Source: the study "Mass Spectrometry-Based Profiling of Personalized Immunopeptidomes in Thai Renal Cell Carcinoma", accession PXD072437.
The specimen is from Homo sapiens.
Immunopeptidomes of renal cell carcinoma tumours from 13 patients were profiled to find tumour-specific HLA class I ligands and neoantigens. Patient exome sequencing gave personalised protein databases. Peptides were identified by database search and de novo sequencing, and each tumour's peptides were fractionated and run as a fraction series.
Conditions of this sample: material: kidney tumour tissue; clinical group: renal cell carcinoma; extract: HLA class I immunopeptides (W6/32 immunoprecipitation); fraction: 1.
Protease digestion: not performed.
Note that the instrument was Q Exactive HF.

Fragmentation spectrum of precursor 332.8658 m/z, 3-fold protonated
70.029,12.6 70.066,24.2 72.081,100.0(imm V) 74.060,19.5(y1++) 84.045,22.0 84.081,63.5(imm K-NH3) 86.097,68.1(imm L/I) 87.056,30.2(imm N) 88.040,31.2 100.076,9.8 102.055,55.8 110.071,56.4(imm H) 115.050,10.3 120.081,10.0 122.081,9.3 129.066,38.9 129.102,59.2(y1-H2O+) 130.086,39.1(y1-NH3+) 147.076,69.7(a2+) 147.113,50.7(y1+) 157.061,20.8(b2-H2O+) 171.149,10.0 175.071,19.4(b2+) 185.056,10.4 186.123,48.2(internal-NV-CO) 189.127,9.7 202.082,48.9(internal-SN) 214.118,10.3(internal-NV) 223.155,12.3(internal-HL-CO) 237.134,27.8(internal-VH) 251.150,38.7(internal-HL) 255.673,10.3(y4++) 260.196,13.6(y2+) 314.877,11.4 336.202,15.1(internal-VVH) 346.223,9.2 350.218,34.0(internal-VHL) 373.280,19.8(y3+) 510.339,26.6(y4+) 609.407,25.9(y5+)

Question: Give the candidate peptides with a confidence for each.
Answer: SSNVVHLIK
Confidence: 98%

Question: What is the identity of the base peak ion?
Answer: m/z 72.081: imm V, the immonium ion of valine.

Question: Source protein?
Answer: Integrin beta-2 (ITGB2, P05107), residues 349 to 357.

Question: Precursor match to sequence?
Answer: Calculated m/z 332.8661 implies an error of -0.8 ppm.